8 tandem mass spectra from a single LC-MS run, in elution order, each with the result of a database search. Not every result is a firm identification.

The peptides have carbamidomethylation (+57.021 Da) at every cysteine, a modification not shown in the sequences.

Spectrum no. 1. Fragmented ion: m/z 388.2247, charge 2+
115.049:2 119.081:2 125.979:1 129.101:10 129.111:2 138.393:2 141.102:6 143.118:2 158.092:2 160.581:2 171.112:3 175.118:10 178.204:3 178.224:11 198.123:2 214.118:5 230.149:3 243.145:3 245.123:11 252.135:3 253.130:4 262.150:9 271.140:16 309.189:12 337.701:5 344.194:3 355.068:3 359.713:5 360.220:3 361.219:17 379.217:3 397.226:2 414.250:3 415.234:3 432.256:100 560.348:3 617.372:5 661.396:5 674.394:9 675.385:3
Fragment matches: y1 +R (175.12); y3 +EK (432.26); y4 +K (560.35); y5 +T (661.40); y6(2+) +G (359.71); b2 +GG (115.05); b4 +TK (344.19); y1-NH3 (158.09); y3-NH3 (415.23); parent-H2O(2+) (379.22); TK internal (230.15)
Top candidate: GGTKEKR, probability 0.95
Calculated mass: 774.4348 Da
Cleavages seen: 5 of 6
Residues whose order the peaks leave open: E5-K6

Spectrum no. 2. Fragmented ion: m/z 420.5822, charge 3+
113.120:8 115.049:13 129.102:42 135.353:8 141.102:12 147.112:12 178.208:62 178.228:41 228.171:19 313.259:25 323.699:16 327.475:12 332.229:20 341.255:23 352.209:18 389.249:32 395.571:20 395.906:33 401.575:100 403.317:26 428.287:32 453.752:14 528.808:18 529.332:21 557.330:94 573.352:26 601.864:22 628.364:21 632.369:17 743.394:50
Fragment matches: y1 +K (147.11); y3 +KN (389.25); y5(2+) +KE (323.70); y6(2+) +G (352.21); b5 (557.33); y1-H2O (129.10); a5 (529.33)
Top candidate: KLDSLGKEKNK, probability 0.90
Calculated mass: 1258.7245 Da
Cleavages seen: 4 of 10
Residues whose order the peaks leave open: K1-L5, K7-E8, K9-N10

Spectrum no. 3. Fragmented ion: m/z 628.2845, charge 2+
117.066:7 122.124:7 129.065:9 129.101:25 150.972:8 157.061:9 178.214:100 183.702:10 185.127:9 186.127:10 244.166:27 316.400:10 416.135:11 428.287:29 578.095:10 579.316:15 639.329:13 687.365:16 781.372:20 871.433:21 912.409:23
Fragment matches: y2 +PK (244.17); y7 (781.37); y8 +M (912.41); b2 +GA (129.07); y1-H2O (129.10)
Top candidate: GAGSAMSTDAYPK, probability 0.90
Calculated mass: 1254.5551 Da
Cleavages seen: 4 of 12
Residues whose order the peaks leave open: G1-A2, G3-A5, S7-Y11, P12-K13

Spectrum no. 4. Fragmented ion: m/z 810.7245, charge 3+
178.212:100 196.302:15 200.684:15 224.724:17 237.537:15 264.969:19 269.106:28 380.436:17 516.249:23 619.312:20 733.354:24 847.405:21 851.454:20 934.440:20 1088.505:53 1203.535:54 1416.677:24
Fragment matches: y6 (619.31); y7 +N (733.35); y8 +N (847.41); y9 +S (934.44); y10(2+) +P (516.25); y11 +G (1088.51); y12 +D (1203.54); b2 +HM (269.11); b7 (851.45)
Top candidate: HMAGLK(gg)VYNVDGPSNNATGQSR, probability 0.90
Calculated mass: 2429.1506 Da
Cleavages seen: 9 of 21
Residues whose order the peaks leave open: H1-M2, A3-V7, Y8-V10, A17-R22

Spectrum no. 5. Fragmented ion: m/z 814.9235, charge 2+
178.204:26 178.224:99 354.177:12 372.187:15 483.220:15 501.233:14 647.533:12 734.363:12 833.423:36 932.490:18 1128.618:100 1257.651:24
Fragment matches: y6 (734.36); y7 +V (833.42); y8 +V (932.49); y10 +PV (1128.62); y11 +E (1257.65); b2 +EK(gg) (372.19); b3 +E (501.23); b2-H2O (354.18); b3-H2O (483.22)
Top candidate: EK(gg)EPVVVETVEEK, probability 0.90
Calculated mass: 1627.8305 Da
Cleavages seen: 5 of 12
Residues whose order the peaks leave open: E1-K2, P4-V5, E8-K13

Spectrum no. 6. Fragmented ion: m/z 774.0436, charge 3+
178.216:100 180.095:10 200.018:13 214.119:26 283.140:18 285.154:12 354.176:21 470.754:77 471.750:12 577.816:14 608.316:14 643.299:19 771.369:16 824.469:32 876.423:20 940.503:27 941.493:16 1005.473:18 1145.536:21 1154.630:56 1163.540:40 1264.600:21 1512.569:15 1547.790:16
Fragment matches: y8 (876.42); y9 +E (1005.47); y11 +GT (1163.54); y12 +T (1264.60); b3 +AAA (214.12); b4 +A (285.15); b8 (643.30); b10 +AG (771.37); y11-H2O (1145.54); b5-H2O (354.18)
Top candidate: AAAASAAEAGIATTGTEDSDDALLK, probability 0.90
Calculated mass: 2319.1078 Da
Cleavages seen: 8 of 24
Residues whose order the peaks leave open: S5-E8, A9-G10, I11-T13, G15-T16, D18-K25

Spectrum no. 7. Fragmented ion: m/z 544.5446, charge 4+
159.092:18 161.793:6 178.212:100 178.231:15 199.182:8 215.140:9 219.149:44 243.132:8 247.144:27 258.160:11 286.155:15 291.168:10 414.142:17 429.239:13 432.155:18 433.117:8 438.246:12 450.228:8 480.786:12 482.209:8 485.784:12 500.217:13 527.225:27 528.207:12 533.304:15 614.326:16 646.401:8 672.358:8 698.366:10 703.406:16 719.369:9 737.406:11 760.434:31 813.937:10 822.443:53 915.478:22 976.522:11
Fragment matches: y3 +GSK (291.17); y4 +K(gg) (533.30); y5 +L (646.40); y6 +G (703.41); y7 +G (760.43); y15(2+) (822.44); y16(2+) +W (915.48); b2 +VF (247.14); y15-NH3(2+) (813.94); a2 (219.15); VW-CO internal (258.16); VW internal (286.16); immonium W (159.09)
Top candidate: VFVWGLNDKDQLGGLK(gg)GSK, probability 0.90
Calculated mass: 2174.1484 Da
Cleavages seen: 8 of 18
Residues whose order the peaks leave open: V1-F2, G5-L12, G17-K19

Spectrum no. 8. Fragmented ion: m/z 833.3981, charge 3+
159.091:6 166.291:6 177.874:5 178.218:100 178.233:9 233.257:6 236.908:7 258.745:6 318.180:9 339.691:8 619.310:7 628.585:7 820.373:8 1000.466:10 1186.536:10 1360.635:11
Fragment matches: y8 (1000.47); y9 +W (1186.54); y11 +SS (1360.64); b3 +FLG (318.18); y14-NH3(2+) (820.37); immonium W (159.09)
Top candidate: FLGFFMVPAQSSWNYNFMGVR, probability 0.60 or something unlisted, probability 0.40

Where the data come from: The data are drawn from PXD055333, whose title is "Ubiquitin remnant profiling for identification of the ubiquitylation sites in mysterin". The sample originates from Homo sapiens. Recorded for this sample: strain: HEK293T; material: cells; genotype: mysterin RING finger and ATPase mutant (H4014N/K2426A/K2775A) overexpression; extract: K-ε-GG ubiquitin remnant peptide enrichment. Proteins were digested with trypsin. Fragmentation was carried out by HCD, with Orbitrap Fusion Lumos as the instrument.